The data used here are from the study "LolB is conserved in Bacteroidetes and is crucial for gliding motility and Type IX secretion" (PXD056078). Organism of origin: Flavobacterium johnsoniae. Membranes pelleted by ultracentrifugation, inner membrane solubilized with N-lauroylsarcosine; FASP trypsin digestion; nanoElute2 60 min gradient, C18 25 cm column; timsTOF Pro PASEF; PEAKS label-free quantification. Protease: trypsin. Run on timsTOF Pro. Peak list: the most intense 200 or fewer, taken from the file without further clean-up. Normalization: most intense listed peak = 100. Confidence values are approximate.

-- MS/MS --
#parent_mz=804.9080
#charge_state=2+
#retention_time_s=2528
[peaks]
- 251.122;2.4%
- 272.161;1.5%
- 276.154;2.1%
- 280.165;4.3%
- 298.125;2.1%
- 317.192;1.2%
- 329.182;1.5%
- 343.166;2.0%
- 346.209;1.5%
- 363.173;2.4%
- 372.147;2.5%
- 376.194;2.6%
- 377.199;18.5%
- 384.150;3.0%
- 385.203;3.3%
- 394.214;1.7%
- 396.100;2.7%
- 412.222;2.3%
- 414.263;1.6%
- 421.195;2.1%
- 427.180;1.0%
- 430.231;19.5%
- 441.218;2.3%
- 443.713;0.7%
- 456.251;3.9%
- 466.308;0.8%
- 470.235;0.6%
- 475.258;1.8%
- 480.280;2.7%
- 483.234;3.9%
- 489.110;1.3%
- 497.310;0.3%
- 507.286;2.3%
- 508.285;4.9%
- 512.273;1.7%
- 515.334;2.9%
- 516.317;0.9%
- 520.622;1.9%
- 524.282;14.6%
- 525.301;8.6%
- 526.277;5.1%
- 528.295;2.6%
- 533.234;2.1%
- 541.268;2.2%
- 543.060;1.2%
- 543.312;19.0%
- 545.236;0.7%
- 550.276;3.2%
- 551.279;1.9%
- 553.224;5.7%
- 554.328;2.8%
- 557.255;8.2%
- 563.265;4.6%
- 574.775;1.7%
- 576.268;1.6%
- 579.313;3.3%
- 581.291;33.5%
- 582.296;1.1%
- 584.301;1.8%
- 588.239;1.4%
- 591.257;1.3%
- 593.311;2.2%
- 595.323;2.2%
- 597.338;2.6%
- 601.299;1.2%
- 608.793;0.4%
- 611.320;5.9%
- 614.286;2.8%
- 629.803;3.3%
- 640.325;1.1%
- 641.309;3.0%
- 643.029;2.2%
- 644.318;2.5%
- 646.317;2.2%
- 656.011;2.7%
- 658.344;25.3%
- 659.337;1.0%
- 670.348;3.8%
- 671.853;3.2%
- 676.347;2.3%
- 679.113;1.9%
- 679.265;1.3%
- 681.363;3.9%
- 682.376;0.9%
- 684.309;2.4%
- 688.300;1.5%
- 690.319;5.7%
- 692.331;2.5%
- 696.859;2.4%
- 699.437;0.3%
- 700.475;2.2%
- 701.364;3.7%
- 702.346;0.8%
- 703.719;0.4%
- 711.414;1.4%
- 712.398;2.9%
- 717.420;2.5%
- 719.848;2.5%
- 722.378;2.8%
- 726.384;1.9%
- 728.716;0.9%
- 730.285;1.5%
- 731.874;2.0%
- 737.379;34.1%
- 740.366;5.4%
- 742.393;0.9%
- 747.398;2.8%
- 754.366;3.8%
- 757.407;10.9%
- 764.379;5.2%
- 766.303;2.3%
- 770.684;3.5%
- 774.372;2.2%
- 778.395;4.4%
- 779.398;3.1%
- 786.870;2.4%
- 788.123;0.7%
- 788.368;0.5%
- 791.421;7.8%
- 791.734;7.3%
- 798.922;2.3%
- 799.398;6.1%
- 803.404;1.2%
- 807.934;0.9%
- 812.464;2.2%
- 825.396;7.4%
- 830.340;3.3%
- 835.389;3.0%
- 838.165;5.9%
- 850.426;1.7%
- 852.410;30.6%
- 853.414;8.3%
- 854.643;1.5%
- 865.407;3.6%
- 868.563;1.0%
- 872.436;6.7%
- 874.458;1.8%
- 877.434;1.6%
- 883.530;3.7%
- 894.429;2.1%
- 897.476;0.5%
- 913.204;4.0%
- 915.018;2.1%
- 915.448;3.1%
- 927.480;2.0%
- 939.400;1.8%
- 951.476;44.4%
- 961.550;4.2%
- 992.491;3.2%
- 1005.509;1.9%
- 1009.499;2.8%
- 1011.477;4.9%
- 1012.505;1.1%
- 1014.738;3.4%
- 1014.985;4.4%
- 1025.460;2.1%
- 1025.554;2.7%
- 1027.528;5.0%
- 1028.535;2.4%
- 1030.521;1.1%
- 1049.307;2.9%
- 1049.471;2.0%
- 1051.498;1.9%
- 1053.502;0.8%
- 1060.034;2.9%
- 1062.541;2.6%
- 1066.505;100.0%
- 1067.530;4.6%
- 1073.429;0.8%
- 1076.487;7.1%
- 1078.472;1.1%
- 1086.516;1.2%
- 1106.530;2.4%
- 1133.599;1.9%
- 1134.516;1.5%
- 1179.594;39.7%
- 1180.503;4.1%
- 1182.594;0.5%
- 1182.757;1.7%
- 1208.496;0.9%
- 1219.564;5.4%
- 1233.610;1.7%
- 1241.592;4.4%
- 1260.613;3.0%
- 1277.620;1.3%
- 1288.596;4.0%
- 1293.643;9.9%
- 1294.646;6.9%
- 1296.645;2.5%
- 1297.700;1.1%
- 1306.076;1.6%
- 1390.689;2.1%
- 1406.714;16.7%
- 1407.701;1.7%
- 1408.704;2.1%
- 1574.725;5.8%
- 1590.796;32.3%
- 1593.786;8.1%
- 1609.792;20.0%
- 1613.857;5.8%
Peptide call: TTLNLDVDGVGFTEK 0.99
Molecular formula: C70H113N17O26
Error: -1.8 ppm
Matched intensity: 47%
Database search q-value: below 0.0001
Measured neutral mass: 1607.801 Da
Order taken from the database: G9-V10, G11-F12, E14-K15
Annotated peaks: 276.154 y2, 377.199 y3, 581.291 y5, 737.379 y7, 852.410 y8, 951.476 y9, 1066.505 y10, 1179.594 y11, 1293.643 y12, 1406.714 y13, 430.231 b4, 543.312 b5, 658.344 b6, 757.407 b7, 872.436 b8, 835.389 y8-NH3, 1049.471 y10-NH3, 412.222 b4-H2O, 525.301 b5-H2O, 640.325 b6-H2O, 641.309 b6-NH3, 1067.530 b11-H2O, 329.182 internal TLN, 582.296 y5 isotope, 853.414 y8 isotope, 1294.646 y12 isotope